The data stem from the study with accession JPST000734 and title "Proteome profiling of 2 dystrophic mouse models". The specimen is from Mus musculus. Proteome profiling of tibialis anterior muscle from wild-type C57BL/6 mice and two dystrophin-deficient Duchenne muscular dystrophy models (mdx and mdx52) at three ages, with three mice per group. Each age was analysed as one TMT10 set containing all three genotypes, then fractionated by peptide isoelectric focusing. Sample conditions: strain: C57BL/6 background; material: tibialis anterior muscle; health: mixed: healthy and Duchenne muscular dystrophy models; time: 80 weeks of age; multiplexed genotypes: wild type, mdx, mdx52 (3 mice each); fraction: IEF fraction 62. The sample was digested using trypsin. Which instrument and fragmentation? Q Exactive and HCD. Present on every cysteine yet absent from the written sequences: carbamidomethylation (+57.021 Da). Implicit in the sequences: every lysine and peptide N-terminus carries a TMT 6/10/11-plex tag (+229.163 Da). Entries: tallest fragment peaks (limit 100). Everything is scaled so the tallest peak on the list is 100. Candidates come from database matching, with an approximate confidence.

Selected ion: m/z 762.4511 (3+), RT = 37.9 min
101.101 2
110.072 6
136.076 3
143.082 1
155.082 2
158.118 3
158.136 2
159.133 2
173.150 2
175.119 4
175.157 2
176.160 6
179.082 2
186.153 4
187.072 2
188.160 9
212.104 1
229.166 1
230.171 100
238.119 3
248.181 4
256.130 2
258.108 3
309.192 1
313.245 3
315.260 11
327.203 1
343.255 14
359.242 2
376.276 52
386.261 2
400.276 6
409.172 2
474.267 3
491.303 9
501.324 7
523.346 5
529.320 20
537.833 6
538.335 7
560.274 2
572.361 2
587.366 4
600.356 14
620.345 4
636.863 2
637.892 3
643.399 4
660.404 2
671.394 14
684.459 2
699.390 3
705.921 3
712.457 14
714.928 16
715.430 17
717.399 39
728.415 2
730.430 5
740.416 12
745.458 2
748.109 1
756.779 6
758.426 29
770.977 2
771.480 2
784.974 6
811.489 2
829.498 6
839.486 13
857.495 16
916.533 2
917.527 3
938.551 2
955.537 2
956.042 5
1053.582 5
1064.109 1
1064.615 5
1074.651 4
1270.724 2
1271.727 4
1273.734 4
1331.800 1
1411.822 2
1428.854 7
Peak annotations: [(376.276, "y1"), (491.303, "y2"), (620.345, "y3"), (717.399, "y4"), (1074.651, "y5"), (537.833, "y5^2"), (587.366, "y6^2"), (637.892, "y7^2"), (1331.800, "y8"), (1428.854, "y9"), (714.928, "y9^2"), (343.255, "b1"), (400.276, "b2"), (529.320, "b3"), (600.356, "b4"), (671.394, "b5"), (758.426, "b6"), (857.495, "b7"), (784.974, "b12^2"), (955.537, "b15^2"), (699.390, "y4-H2O"), (1411.822, "y9-NH3"), (705.921, "y9-H2O^2"), (740.416, "b6-H2O"), (839.486, "b7-H2O"), (315.260, "a1"), (501.324, "a3"), (572.361, "a4"), (643.399, "a5"), (730.430, "a6"), (829.498, "a7"), (756.779, "precursor-NH3^3"), (143.082, "int(AA)"), (155.082, "int(PG)"), (187.072, "int(GE)"), (238.119, "int(PGT-H2O)"), (256.130, "int(PGT)"), (258.108, "int(GEA)"), (712.457, "int(PGTVK)"), (230.171, "cleaved tag"), (538.335, "y5^2 13C"), (715.430, "y9^2 13C")]
Best hit: LGEAASVPGTVKPEDK, 0.99
Formula: C93[13C]12H176N21[15N]3O31
Theoretical neutral mass: 2284.3247 Da
Intensity explained: 80%
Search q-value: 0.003
Protein's organism: Mus musculus
Termini: one end was not made by the enzyme